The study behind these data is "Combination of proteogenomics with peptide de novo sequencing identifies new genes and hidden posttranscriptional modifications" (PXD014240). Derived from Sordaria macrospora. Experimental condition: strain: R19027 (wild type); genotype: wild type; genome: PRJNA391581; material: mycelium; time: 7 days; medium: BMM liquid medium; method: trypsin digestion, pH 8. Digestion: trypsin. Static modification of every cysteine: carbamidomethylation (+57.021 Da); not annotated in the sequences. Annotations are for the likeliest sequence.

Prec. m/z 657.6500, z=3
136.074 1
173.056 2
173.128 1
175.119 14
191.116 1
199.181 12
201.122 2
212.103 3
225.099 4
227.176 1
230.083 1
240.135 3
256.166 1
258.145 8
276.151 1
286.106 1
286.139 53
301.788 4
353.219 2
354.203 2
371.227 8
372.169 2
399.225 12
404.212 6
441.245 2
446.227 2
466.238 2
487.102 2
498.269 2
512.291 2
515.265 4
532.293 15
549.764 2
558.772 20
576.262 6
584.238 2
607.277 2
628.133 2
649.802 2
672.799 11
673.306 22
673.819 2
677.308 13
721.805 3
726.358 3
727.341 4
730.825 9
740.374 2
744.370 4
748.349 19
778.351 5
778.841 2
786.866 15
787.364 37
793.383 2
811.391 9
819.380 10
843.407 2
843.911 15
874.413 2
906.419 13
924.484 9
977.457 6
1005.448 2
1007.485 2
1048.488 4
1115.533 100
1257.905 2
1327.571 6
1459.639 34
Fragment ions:
ion	m/z
y(1)	175.119
y(4)	532.293
y(6)	744.370
y(7) 2+	446.227
y(9)	1115.533
y(12) 2+	672.799
y(13)	1459.639
y(14) 2+	786.866
y(15) 2+	843.407
b(2)	173.056
b(3)	286.139
b(4)	399.225
y(4)-NH3	515.265
y(6)-H2O	726.358
y(6)-NH3	727.341
y(7)-NH3	874.413
y(9)-NH3 2+	549.764
y(10)-NH3 2+	607.277
y(12)-NH3	1327.571
y(13)-NH3 2+	721.805
y(14)-NH3 2+	778.351
a(3)	258.145
a(4)	371.227
int II-CO	199.181
int SH	225.099
int II	227.176
int SHF	372.169
Peptide: GDIIIDGGN[Deamidated]SHFPDSNRR
Chance of being right: 0.95
PTMs: deamidation on N9
Calculated mass: 1969.9242 Da
Intensity explained: 57%
Backbone bonds with an ion: 10 of 17
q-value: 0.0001
Organism: Sordaria macrospora
Order not fixed by the main ion series: G1-D2, G7-N9, S10-H11, P13-D14, S15-R17